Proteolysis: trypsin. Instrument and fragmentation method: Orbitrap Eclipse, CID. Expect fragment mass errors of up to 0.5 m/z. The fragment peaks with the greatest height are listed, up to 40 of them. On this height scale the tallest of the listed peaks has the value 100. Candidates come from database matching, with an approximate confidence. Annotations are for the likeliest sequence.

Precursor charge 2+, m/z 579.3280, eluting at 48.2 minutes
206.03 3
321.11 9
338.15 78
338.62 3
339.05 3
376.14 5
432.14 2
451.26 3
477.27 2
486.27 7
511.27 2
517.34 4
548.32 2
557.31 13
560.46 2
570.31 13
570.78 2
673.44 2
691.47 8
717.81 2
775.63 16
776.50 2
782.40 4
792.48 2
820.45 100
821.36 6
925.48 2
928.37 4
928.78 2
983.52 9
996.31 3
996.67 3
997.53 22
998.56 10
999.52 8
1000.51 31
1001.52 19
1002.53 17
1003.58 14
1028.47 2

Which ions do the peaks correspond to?
ion	m/z
y(2)-17	321.11
y(2)	338.15
b(1)	376.14
b(2)	477.27
b(3)-18	560.46
parent-18(2+)	570.31
b(4)-18	673.44
b(4)	691.47
y(6)	782.40
a(5)	792.48
b(5)	820.45
b(5)+i	821.36
b(6)	983.52

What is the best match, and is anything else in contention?
[+304.2071]-ATTIEYR
Assignment confidence: very strong

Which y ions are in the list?
y2 and y6.

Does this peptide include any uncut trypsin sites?
Zero missed sites.

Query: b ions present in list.
b1, b2, b4, b5 and b6.

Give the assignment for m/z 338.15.
The peak at m/z 338.15 is assigned to y(2), which represents the last 2 residues (YR), charge 1+.